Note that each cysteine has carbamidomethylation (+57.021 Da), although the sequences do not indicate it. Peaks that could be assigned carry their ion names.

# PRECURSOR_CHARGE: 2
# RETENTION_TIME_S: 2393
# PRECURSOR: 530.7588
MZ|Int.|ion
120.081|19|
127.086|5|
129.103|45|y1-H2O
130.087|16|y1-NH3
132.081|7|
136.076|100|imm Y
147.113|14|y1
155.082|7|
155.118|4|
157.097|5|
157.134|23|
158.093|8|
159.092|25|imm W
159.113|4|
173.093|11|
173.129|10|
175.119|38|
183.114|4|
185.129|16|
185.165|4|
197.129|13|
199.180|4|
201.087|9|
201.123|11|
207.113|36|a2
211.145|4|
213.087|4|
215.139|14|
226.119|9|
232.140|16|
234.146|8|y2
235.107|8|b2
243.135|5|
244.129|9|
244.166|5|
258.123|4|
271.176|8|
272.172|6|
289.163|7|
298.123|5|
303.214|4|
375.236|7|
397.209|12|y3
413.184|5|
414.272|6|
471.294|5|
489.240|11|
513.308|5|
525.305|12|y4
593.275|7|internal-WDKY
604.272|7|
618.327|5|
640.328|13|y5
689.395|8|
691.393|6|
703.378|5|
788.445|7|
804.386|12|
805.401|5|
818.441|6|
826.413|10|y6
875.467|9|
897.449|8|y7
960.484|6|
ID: YAWDKYSK
Posterior probability: 99%
PTMs: none; Calculated mass: 1059.5025 Da; Error: +0.5 ppm; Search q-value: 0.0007; Measured neutral mass: 1059.503 Da

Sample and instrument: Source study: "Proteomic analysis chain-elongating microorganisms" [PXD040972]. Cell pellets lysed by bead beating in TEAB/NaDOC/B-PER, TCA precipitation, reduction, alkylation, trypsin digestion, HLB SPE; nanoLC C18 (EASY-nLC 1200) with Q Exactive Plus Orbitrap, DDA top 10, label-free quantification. Recorded for this sample: organism: Clostridium kluyveri-dominated enrichment culture; material: cell pellet; medium: mineral medium. Cleaved with trypsin. Fragmented using HCD.